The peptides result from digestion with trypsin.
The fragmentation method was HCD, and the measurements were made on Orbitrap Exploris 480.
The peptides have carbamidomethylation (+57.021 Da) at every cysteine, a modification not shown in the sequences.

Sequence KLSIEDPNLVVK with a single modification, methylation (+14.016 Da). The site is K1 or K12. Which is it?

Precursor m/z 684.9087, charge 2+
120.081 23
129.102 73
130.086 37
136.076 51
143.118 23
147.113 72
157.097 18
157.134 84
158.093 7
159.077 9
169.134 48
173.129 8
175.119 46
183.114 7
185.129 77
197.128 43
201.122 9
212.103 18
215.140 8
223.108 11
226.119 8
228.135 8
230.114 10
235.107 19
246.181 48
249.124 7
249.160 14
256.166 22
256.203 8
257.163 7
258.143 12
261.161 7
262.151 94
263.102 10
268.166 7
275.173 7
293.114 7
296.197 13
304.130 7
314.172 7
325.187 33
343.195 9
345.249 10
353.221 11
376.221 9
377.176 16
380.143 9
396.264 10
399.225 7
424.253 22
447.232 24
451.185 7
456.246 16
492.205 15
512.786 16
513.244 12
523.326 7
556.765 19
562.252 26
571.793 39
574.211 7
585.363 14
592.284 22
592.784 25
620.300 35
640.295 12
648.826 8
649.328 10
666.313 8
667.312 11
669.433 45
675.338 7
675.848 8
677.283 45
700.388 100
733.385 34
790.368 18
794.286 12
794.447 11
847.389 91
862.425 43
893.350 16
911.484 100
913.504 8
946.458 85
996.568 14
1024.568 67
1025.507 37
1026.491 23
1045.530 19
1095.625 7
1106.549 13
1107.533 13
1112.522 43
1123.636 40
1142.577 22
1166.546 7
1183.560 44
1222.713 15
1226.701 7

Site assignment: K1 (K[+14.0157]LSIEDPNLVVK). K1 fits y_1 at 147.113, b_6 at 700.388 and b_8 at 911.484; the alternative, K12, fails to.

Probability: 0.90
Fragment matches: {"b_8": 911.484, "b_6": 700.388, "y_1-H2O": 129.102, "y_1": 147.113, "b_9": 1024.568, "y_2": 246.181, "y_6": 669.433, "b_10": 1123.636, "y_1-NH3": 130.086, "internal-PNL": 325.187, "internal-PNLV": 424.253, "b_9²⁺": 512.786, "b_8²⁺": 456.246, "b_11": 1222.713, "b_5": 585.363, "a_9": 996.568, "y_3": 345.249, "b_2": 256.203, "y_8": 913.504, "y_11": 1226.701, "internal-PNLVV": 523.326, "b_7²⁺": 399.225}